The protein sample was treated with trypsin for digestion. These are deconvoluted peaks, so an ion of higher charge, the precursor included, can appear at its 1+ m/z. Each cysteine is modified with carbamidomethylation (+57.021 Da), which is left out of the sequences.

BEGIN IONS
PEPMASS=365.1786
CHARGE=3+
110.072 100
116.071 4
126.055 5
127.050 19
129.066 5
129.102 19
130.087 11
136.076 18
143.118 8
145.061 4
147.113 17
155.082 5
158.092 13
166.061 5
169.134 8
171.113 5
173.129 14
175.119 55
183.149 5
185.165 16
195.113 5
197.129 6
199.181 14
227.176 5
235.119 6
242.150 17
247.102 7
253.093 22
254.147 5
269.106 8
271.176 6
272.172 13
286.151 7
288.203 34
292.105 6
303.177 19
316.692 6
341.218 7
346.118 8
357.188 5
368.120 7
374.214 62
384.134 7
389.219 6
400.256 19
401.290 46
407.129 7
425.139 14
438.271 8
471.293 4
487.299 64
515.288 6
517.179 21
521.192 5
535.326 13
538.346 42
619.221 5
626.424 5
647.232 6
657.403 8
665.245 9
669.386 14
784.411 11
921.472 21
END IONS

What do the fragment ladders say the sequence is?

Neutral precursor mass: 1092.514 Da, from m/z 365.1786 at charge 3+.

The y series is read from the C-terminus and starts from water plus a proton (19.018):
y1 175.119: +156.101 = R
y2 288.203: +113.084 = L/I
y3 401.290: +113.087 = L/I
y4 538.346: +137.056 = H
y5 669.386: +131.040 = M
y6 784.411: +115.025 = D
y7 921.472: +137.061 = H
Delta (MH+ - last y): 172.05 = tentatively D + G, order unknown

Combined: [172.05 Da]HDMHLLR. These steps give only the mass of each gap. Leu and Ile weigh the same, so both are written L.

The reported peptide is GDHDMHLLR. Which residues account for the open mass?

GD weighs 172.048, for the gap of 172.05.
Peptide mass: 1092.513 Da (calculated).

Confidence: 99%
Annotation:
- y1, 175.119
- y2, 288.203
- y3, 401.290
- y4, 538.346
- y5, 669.386
- y6, 784.411
- y7, 921.472
- b4, 425.139
- y1-NH3, 158.092
- y2-NH3, 271.176
- b3-H2O, 292.105
- b4-H2O, 407.129
- a2, 145.061
- int DHD, 368.120
- int HDM, 384.134
- int HDMH, 521.192
- immonium H, 110.072